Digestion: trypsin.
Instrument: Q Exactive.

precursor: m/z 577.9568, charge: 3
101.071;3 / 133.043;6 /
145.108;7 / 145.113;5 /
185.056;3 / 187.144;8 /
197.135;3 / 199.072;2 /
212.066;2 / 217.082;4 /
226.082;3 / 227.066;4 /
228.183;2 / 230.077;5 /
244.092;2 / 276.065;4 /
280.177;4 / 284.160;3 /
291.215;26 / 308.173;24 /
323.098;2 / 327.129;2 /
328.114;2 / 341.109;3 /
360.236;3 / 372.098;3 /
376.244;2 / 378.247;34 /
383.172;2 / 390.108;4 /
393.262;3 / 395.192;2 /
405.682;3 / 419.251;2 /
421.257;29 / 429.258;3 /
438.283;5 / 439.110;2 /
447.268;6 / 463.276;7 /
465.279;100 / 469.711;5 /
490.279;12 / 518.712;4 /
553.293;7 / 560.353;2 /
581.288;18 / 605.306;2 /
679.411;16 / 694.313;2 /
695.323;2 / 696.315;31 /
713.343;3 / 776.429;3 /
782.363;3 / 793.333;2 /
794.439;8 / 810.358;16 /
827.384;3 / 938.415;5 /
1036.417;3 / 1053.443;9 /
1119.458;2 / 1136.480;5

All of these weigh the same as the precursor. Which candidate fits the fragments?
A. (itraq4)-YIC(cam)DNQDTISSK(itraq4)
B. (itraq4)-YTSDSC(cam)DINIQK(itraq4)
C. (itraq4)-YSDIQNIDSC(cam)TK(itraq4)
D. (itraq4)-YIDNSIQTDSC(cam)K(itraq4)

A: (itraq4)-YIC(cam)DNQDTISSK(itraq4).

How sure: very likely, 90%
Ions assigned: 101.071 -> immonium Q; 133.043 -> immonium C(cam); 145.108 -> cleaved tag; 199.072 -> DT-H2O internal; 217.082 -> DT internal; 230.077 -> DN internal; 244.092 -> QD internal; 276.065 -> C(cam)D internal; 280.177 -> a1; 291.215 -> y1; 308.173 -> b1; 360.236 -> y2-H2O; 378.247 -> y2; 390.108 -> C(cam)DN internal; 393.262 -> a2; 421.257 -> b2; 447.268 -> y3-H2O; 465.279 -> y3; 553.293 -> a3; 560.353 -> y4-H2O; 581.288 -> b3; 679.411 -> y5; 696.315 -> b4; 776.429 -> y6-H2O; 782.363 -> a5; 793.333 -> b5-NH3; 794.439 -> y6; 810.358 -> b5; 938.415 -> b6; 1036.417 -> b7-NH3; 1053.443 -> b7; 1136.480 -> b8-H2O